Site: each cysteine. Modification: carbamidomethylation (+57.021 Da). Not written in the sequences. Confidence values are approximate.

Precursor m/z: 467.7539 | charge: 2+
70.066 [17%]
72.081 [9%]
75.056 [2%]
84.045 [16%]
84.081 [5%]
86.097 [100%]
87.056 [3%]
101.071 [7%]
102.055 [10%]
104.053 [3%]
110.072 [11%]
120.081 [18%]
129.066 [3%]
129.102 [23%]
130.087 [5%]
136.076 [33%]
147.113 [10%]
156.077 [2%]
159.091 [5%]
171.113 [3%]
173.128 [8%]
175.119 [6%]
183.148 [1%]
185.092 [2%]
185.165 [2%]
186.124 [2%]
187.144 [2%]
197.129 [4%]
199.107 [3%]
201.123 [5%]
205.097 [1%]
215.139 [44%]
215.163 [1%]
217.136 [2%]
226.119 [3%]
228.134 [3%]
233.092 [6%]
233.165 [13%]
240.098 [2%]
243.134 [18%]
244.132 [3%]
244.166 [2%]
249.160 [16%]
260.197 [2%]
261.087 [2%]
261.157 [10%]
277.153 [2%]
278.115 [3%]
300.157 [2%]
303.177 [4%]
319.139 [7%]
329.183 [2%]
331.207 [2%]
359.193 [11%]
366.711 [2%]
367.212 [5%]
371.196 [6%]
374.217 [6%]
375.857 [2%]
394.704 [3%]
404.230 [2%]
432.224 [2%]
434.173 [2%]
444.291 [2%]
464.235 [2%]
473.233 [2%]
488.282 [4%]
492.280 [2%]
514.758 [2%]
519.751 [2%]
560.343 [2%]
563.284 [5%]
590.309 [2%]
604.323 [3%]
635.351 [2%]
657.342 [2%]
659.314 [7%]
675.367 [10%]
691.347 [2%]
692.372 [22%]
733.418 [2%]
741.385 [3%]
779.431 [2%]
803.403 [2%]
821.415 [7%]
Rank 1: LEGFNLNK (confidence 0.99)
Elemental formula: C42H67N11O13 | Monoisotopic mass: 933.4920 Da | Explained intensity: 53% | Bond coverage: 6 of 7 | Source protein: Enoyl-[acyl-carrier-protein] reductase, mitochondrial (PSYICH_LOCUS12190, A0A9P0D8H7) | Residues: 261-268 | Taxon: Psylliodes chrysocephalus | Order not fixed by the main ion series: N5-L6
Assignments:
| m/z | ion |
|---|---|
| 147.11 | y(1) |
| 261.16 | y(2) |
| 488.28 | y(4) |
| 635.35 | y(5) |
| 692.37 | y(6) |
| 821.42 | y(7) |
| 243.13 | b(2) |
| 300.16 | b(3) |
| 129.10 | y(1)-H2O |
| 130.09 | y(1)-NH3 |
| 244.13 | y(2)-NH3 |
| 803.40 | y(7)-H2O |
| 215.14 | a(2) |
| 205.10 | int GF |
| 228.13 | int NL |
| 319.14 | int GFN |
| 432.22 | int GFNL |
| 84.05 | Imm-E-H2O |
| 84.08 | Imm-K-NH3 |
| 86.10 | Imm-L/I |
| 87.06 | Imm-N |
| 102.06 | Imm-E |
| 120.08 | Imm-F |

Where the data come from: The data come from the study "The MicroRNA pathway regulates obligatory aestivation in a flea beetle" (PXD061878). The biological source of the sample is Psylliodes chrysocephalus. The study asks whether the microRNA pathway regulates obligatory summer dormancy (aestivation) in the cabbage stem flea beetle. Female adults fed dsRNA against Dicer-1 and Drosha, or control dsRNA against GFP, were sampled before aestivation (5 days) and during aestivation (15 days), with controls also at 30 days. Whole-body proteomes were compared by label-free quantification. Digestion of the proteins employed trypsin. Fragmentation was carried out by HCD, with Q Exactive as the instrument.